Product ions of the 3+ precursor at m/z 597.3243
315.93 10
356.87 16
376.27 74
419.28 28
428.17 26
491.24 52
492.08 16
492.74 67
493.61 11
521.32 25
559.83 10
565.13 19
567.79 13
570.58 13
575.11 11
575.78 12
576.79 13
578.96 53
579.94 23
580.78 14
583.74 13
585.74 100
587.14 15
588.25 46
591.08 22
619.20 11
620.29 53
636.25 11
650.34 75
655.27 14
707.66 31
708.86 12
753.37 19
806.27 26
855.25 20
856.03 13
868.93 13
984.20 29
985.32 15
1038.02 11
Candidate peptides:
1) (tmt)-GPSLASLEGEEDK(tmt) [99%]
Modified residues: a TMT 6/10/11-plex tag on the N-terminus and a TMT 6/10/11-plex tag on K13; Formula: C71[13C]8H130N16[15N]2O28; Calculated monoisotopic mass: 1788.9511 Da; Precursor mass error: -0.0 ppm; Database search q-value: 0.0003; Protein's organism: Homo sapiens; Order taken from the database: G1-A5, S6-L7
Matched peaks: 376.27: y1; 491.24: y2; 620.29: y3; 806.27: y5; 655.27: b5; 428.17: b7++; 492.74: b8++; 521.32: b9++; 585.74: b10++; 650.34: b11++; 707.66: b12++; 419.28: b7-H2O++; 576.79: b10-H2O++; 492.08: y2 isotope

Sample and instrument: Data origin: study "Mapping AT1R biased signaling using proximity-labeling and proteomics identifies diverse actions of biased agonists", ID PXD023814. organism=Homo sapiens. Peptides were produced with trypsin as the protease. Fragmentation type: CID. Fragment masses are of low resolution, good to about 0.5 m/z.